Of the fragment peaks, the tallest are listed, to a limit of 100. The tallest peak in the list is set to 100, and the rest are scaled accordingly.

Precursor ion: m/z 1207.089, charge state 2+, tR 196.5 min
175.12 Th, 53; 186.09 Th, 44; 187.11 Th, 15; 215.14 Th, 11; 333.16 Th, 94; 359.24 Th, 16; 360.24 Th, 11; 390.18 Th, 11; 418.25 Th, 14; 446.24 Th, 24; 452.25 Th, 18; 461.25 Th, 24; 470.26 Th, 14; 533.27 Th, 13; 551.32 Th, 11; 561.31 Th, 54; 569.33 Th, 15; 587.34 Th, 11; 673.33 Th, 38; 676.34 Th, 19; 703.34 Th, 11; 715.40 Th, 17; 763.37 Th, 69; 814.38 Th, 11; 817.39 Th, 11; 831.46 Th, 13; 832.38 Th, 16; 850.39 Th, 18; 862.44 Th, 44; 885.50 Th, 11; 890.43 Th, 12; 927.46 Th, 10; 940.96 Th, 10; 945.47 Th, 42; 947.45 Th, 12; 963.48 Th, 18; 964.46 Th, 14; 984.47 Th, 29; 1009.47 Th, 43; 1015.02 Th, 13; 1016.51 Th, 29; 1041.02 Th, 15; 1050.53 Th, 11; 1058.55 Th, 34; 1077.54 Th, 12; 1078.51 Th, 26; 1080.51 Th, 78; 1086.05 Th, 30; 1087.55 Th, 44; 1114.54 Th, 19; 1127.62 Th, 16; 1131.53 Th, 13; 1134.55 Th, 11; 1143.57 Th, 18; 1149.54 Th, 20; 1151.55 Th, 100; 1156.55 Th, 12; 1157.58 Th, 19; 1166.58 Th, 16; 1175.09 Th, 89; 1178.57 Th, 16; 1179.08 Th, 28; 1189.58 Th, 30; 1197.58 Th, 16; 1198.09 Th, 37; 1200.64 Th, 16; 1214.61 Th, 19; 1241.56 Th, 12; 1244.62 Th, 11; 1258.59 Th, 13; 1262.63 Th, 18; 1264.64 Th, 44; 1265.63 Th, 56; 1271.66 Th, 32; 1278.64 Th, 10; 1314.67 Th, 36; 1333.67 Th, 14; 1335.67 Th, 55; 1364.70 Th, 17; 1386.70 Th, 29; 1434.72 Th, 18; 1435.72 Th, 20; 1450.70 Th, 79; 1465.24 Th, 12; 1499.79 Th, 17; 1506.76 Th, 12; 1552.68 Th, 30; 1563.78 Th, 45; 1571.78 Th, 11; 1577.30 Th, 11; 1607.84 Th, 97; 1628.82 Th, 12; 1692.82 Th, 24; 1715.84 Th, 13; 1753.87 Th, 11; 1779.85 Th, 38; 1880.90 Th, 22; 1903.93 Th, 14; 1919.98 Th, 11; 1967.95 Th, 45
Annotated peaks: 175.12: y1, 360.24: y2, 561.31: y4, 676.34: y5, 763.37: y6, 862.44: y7, 1009.47: y8, 1080.51: y9, 1151.55: y10, 1264.64: y11, 1335.67: y12, 1450.70: y13, 1563.78: y14, 1692.82: y15, 1779.85: y16, 890.43: y16 2+, 1880.90: y17, 940.96: y17 2+, 1967.95: y18, 984.47: y18 2+, 1041.02: y19 2+, 1114.54: y20 2+, 1178.57: y21 2+, 186.09: b2, 333.16: b3, 446.24: b4, 533.27: b5, 850.39: b8, 963.48: b9, 1078.51: b10, 1149.54: b11, 1262.63: b12, 1333.67: b13, 1016.51: y9-CH4SO, 1087.55: y10-CH4SO, 1200.64: y11-CH4SO, 1271.66: y12-CH4SO, 1499.79: y14-CH4SO, 1628.82: y15-CH4SO, 1903.93: y18-CH4SO, 703.34: b7-H2O, 945.47: b9-H2O, 1131.53: b11-H2O, 1244.62: b12-H2O, 1386.70: b14-H2O, 418.25: a4, 1175.09: precursor-CH4SO 2+, 1198.09: precursor-H2O 2+, 187.11: VS internal, 1179.08: y21 2+ isotope, 1265.63: y11 isotope
Candidate: GQFISTSEIDALAAM[Oxidation]VSDSNK[Carbamidomethyl]R
How sure: high, 90%
Next best: none found
Modified residues: oxidation on M15 and carbamidomethylation on K21 | Chemical formula: C100H165N29O38S | Theoretical neutral mass: 2412.1591 Da | Explained intensity: 66% | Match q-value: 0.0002 | Neutral mass: 2412.163 Da | Residues the ladder does not order: S19-N20

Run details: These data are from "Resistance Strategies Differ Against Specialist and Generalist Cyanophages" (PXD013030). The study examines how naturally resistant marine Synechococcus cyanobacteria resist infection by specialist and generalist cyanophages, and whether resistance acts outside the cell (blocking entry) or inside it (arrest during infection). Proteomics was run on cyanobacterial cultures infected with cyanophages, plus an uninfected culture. Experimental condition: organism: Synechococcus; treatment: cyanophage infection. Cleaved with trypsin. Fragment spectra were generated by HCD and measured on Q Exactive.